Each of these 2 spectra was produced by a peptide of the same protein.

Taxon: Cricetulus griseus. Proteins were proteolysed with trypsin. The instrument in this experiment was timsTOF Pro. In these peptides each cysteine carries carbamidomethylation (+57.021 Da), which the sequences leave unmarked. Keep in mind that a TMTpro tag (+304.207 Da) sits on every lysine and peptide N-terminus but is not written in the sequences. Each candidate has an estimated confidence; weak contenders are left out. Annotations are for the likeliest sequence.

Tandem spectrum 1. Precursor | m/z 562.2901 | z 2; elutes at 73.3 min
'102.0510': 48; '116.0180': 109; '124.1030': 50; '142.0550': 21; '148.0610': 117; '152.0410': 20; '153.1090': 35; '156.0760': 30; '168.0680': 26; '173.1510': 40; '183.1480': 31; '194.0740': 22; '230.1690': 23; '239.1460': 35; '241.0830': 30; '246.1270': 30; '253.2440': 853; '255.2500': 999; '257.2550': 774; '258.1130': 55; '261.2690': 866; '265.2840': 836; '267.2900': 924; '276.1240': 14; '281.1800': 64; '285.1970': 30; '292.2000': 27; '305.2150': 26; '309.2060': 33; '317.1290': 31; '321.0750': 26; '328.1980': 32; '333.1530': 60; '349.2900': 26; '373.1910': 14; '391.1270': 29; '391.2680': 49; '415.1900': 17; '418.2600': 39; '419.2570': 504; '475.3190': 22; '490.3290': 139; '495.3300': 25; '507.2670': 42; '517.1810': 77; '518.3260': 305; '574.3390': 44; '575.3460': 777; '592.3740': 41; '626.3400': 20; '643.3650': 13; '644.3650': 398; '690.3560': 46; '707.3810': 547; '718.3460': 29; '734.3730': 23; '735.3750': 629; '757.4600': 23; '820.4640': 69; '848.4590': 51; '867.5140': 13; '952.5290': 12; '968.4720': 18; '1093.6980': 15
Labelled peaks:
m/z 148.0610: y1
m/z 258.1130: y2-H2O
m/z 276.1240: y2
m/z 305.2150: whole tag
m/z 317.1290: int VGC
m/z 391.2680: a1
m/z 419.2570: b1
m/z 490.3290: a2
m/z 518.3260: b2
m/z 575.3460: b3
m/z 707.3810: a4
m/z 718.3460: b4-NH3
m/z 735.3750: b4
m/z 820.4640: a5
m/z 848.4590: b5
Putative IDs:
1. NVGCLQE [95%]

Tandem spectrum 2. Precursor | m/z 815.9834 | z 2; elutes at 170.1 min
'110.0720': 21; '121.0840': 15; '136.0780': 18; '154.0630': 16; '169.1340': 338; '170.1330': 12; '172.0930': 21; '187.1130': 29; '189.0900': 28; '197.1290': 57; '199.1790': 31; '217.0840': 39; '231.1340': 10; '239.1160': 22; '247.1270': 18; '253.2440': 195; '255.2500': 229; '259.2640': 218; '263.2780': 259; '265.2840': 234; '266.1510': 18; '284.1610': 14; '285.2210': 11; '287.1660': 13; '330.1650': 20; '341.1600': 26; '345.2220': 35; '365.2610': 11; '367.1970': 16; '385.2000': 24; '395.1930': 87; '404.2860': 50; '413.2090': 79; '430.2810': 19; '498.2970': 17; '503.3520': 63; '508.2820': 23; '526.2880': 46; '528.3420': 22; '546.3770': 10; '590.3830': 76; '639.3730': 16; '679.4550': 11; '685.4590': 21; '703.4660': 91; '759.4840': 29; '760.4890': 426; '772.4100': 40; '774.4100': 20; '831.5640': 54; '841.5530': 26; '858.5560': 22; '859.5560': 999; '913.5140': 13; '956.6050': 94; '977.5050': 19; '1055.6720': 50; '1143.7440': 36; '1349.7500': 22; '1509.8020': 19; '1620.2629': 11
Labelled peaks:
m/z 169.1340: int VP-CO
m/z 197.1290: int VP
m/z 247.1270: y2
m/z 266.1510: int PVS-H2O
m/z 284.1610: int PVS
m/z 330.1650: int SEL
m/z 404.2860: b1
m/z 503.3520: b2
m/z 526.2880: int PVSEL
m/z 590.3830: b3
m/z 639.3730: int PVSELL
m/z 685.4590: b4-H2O
m/z 703.4660: b4
m/z 760.4890: b5
m/z 772.4100: y7
m/z 831.5640: a6
m/z 841.5530: b6-H2O
m/z 859.5560: b6
m/z 956.6050: b7
m/z 1055.6720: b8
Putative IDs:
1. VVSIGVPVSELLD [99%]

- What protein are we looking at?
  Alanine--tRNA ligase (Aars1, G3IG23).

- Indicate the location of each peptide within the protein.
  VVSIGVPVSELLD (696-708), NVGCLQE (944-950).

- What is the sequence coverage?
  2% (20 of 968 residues).